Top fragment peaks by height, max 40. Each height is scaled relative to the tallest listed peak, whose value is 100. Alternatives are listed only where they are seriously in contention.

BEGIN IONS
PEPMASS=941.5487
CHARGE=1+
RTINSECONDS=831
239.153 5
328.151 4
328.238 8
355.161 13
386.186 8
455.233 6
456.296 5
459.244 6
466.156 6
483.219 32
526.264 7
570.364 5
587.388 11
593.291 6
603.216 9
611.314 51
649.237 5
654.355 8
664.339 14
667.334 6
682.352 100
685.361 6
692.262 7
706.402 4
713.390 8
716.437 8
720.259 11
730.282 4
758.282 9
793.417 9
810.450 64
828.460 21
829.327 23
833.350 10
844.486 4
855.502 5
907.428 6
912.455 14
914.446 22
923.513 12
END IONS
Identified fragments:
587.388 y5+
716.437 y6+
844.486 y7+
355.161 b3+
483.219 b4+
611.314 b5+
682.352 b6+
810.450 b7+
570.364 y5-NH3+
664.339 b6-H2O+
793.417 b7-NH3+
654.355 a6+
328.238 internal KAK
456.296 internal QKAK
Assignment: PQEQKAKI [firm, 99%]
Modified residues: none
Calculated monoisotopic mass: 940.5342 Da
Mass error: +7.7 ppm
Explained intensity: 59%
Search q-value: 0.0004
Protein match: Catenin alpha-1 (CTNNA1, P35221)
Observed mass: 940.541 Da

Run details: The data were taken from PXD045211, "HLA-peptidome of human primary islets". The sample derives from Homo sapiens. Sample conditions: material: pancreatic islets; clinical group: non-diabetic donor; treatment: none (untreated); extract: HLA class I-bound peptides (W6/32 immunoprecipitation). Protease digestion: not performed. These spectra were measured on timsTOF SCP.